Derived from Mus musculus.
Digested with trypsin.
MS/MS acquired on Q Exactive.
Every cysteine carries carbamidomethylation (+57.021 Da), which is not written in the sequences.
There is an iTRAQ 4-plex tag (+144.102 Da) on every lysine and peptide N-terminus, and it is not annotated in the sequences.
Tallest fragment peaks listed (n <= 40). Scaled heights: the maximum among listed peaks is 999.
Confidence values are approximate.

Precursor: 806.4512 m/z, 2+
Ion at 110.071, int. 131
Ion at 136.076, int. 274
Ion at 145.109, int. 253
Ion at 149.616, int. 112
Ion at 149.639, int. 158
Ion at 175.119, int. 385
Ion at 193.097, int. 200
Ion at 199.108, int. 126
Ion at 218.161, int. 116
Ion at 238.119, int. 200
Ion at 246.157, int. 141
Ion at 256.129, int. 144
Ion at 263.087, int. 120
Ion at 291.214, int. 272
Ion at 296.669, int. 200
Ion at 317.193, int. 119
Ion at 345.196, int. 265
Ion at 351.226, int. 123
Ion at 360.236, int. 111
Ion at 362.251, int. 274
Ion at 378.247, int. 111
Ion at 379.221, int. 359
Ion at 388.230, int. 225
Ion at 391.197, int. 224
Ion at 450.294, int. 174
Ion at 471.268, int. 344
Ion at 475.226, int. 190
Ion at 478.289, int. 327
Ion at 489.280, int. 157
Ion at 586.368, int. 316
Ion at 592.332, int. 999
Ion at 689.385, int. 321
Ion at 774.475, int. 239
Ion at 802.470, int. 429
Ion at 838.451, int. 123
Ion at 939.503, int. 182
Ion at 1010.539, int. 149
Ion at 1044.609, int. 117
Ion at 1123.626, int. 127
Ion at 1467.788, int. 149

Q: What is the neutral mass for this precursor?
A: The m/z less the proton mass (1.00728), all multiplied by 2, is 1610.888 Da.

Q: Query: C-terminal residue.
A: Arginine, R.

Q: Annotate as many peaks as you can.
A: 175.119 y(1) +R; 586.368 y(5); 838.451 y(7) +HD; 939.503 y(8) +T; 1010.539 y(9) +A; 1123.626 y(10) +I; 246.157 b(1) +T; 317.193 b(2) +A; 388.230 b(3) +A; 489.280 b(4) +T; 471.268 b(4)-H2O; 218.161 a(1); 360.236 a(3); 110.071 H immonium; 145.109 tag ion

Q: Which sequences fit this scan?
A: TAATIATHDLQAVR
Chance of being right: 99%

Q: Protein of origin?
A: Leucine-rich repeat-containing protein 47 (Lrrc47, Q505F5), residues 370 to 383.

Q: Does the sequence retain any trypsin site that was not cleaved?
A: Missed sites: 0.

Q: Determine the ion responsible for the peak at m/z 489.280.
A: The peak at m/z 489.280 is b(4): the first 4 residues (TAAT), charge 1+.